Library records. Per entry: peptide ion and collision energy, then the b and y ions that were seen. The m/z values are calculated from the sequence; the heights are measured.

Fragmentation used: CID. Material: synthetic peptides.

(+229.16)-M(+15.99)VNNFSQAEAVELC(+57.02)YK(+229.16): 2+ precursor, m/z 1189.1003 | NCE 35
- 376.276|18 "y1"
- 377.206|11 "b1"
- 539.339|18 "y2"
- 590.317|4 "b3"
- 656.344|9 "y9 2+"
- 699.370|36 "y3"
- 704.360|4 "b4"
- 763.890|2 "y11 2+"
- 812.454|60 "y4"
- 837.424|9 "y12 2+"
- 851.428|33 "b5"
- 938.460|13 "b6"
- 941.496|100 "y5"
- 951.467|7 "y14 2+"
- 1040.565|36 "y6"
- 1066.519|20 "b7"
- 1111.602|71 "y7"
- 1137.556|7 "b8"
- 1240.645|44 "y8"
- 1266.599|18 "b9"
- 1311.682|40 "y9"
- 1337.636|7 "b10"
- 1436.704|36 "b11"
- 1439.740|11 "y10"
- 1526.772|44 "y11"
- 1565.747|18 "b12"
- 1673.841|7 "y12"
- 1678.831|11 "b13"
- 1787.884|11 "y13"
- 1838.861|9 "b14"
- 1901.927|13 "y14"

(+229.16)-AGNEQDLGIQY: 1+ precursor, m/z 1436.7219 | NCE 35
- 472.272|4 "b3"
- 601.314|11 "b4"
- 729.373|13 "b5"
- 844.400|100 "b6"
- 957.484|37 "b7"
- 1014.505|58 "b8"
- 1127.589|75 "b9"
- 1255.648|72 "b10"

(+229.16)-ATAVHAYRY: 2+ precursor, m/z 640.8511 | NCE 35
- 301.207|14 "b1"
- 338.182|4 "y2"
- 355.174|38 "y5 2+"
- 390.732|42 "b6 2+"
- 402.255|10 "b2"
- 404.709|1 "y6 2+"
- 472.264|18 "b7 2+"
- 473.292|24 "b3"
- 490.751|2 "y8 2+"
- 501.246|8 "y3"
- 550.314|100 "b8 2+"
- 572.361|52 "b4"
- 709.419|42 "b5"
- 780.457|16 "b6"
- 808.410|12 "y6"
- 879.447|12 "y7"
- 943.520|8 "b7"
- 980.495|21 "y8"

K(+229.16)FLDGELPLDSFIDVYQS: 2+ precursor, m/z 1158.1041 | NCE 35
- 397.172|4 "y3"
- 505.334|3 "b2"
- 611.267|2 "y5"
- 618.418|5 "b3"
- 679.382|2 "b10 2+"
- 722.898|3 "b11 2+"
- 724.351|3 "y6"
- 733.445|15 "b4"
- 790.466|1 "b5"
- 796.432|7 "b12 2+"
- 852.974|5 "b13 2+"
- 871.420|6 "y7"
- 910.488|20 "b14 2+"
- 919.509|24 "b6"
- 958.452|6 "y8"
- 960.022|41 "b15 2+"
- 1032.593|100 "b7"
- 1041.553|36 "b16 2+"
- 1073.479|12 "y9"
- 1105.583|48 "b17 2+"
- 1129.646|94 "b8"
- 1186.563|4 "y10"
- 1242.729|11 "b9"
- 1283.615|39 "y11"
- 1357.756|20 "b10"
- 1396.699|7 "y12"
- 1444.788|8 "b11"
- 1525.742|1 "y13"
- 1582.764|5 "y14"
- 1591.857|6 "b12"
- 1697.791|2 "y15"
- 1704.941|16 "b13"
- 1810.875|1 "y16"
- 1819.968|3 "b14"
- 1919.036|13 "b15"
- 1957.943|1 "y17"

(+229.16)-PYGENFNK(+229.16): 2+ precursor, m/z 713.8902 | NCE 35
- 376.276|47 "y1"
- 490.319|68 "y2"
- 547.308|21 "b3"
- 637.387|44 "y3"
- 676.350|74 "b4"
- 751.430|74 "y4"
- 790.393|41 "b5"
- 880.473|21 "y5"
- 937.462|100 "b6"
- 1051.505|35 "b7"
- 1100.557|26 "y7"